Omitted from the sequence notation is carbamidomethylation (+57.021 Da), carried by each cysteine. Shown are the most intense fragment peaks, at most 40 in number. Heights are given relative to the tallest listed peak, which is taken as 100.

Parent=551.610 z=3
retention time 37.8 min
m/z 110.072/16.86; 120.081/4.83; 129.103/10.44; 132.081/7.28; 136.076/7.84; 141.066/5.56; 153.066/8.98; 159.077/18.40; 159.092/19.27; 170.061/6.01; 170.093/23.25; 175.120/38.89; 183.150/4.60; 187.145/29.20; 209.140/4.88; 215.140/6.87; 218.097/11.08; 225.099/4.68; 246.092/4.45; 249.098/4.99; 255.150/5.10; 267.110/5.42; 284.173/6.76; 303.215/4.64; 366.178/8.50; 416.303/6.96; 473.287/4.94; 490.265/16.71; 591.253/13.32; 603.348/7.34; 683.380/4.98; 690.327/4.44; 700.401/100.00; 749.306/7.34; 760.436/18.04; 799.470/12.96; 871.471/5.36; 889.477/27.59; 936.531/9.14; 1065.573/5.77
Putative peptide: NMQN(deam)VEHVPLSLDR (prob. 65%) / NMQ(deam)NVEHVPLSLDR (prob. 25%)
The doubt is over which residue is modified.
Source protein: Proteasome subunit beta type-1 (PSMB1, P20618); Residues: 185-198
Peak assignments for the first candidate: 175.120 (y1), 490.265 (y4), 603.348 (y5), 700.401 (y6), 799.470 (y7), 936.531 (y8), 1065.573 (y9), 246.092 (b2), 683.380 (y6-NH3), 218.097 (a2), 249.098 (internal EH-H2O), 267.110 (internal EH), 366.178 (internal VEH), 110.072 (Imm-H)

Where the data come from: The sample was prepared from Homo sapiens. Proteolytic enzyme: trypsin. Fragmentation | HCD.